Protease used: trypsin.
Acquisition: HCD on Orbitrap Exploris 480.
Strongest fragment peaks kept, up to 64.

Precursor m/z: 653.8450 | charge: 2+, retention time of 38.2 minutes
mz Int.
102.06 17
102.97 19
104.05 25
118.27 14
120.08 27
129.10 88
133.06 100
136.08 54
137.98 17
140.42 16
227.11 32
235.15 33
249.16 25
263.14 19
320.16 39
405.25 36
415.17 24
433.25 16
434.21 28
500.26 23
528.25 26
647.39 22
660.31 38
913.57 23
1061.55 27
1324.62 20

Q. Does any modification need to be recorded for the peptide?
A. The answer is no.

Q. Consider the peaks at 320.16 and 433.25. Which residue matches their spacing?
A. The gap comes to 113.09. The residue that fits is leucine or isoleucine (L/I), residue mass 113.08.

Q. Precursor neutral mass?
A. First m/z − 1.00728, then × 2: 1305.675 Da.

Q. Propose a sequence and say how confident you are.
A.
* YVGIITPEMGIN	99%

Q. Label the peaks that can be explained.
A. 133.06 (y1+) | 136.08 (immonium Y) | 320.16 (b3+) | 660.31 (y6+) | 405.25 (a4+) | 235.15 (a2+) | 227.11 (PE internal) | 434.21 (y4+) | 1061.55 (b10+) | 528.25 (PEMGI internal) | 104.05 (immonium M) | 415.17 (PEMG internal) | 647.39 (b6+) | 263.14 (b2+) | 102.06 (immonium E) | 433.25 (b4+)

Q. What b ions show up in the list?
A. b2, b3, b4, b6 and b10.

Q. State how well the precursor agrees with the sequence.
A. The deviation from the calculated m/z of 653.8392 is +8.8 ppm.